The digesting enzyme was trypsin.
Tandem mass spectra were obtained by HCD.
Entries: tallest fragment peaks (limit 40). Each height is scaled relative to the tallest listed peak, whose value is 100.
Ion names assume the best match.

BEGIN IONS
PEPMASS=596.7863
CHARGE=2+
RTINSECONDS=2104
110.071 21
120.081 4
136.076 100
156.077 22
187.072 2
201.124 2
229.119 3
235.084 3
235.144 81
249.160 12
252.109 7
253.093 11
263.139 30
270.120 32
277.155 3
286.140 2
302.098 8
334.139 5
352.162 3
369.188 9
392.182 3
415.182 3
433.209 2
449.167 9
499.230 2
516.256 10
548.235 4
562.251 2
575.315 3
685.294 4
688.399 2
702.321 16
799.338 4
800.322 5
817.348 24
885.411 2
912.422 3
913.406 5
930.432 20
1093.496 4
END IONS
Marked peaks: [(136.076, "immonium Y"), (235.144, "a2"), (270.120, "y2"), (263.139, "b2"), (817.348, "y7"), (156.077, "y1"), (110.071, "immonium H"), (930.432, "y8"), (702.321, "y6"), (249.160, "int YL-CO"), (253.093, "y2-NH3"), (516.256, "y4"), (369.188, "y3"), (449.167, "int DGEF"), (302.098, "int DGE"), (252.109, "y2-H2O"), (800.322, "y7-NH3"), (913.406, "y8-NH3"), (334.139, "int GEF"), (120.081, "immonium F"), (1093.496, "y9"), (685.294, "y6-NH3"), (799.338, "y7-H2O"), (352.162, "y3-NH3"), (415.182, "int LDGE"), (229.119, "int LD"), (912.422, "y8-H2O"), (392.182, "int YLD"), (277.155, "int YL"), (286.140, "int LDG"), (201.124, "int LD-CO"), (499.230, "y4-NH3"), (187.072, "int GE"), (433.209, "int GEFV")]
Call: VYLDGEFVNH, 0.99
Molecular formula: C55H77N13O17
Theoretical neutral mass: 1191.5560 Da
Precursor error: +1.7 ppm
Bond coverage: 8 of 9
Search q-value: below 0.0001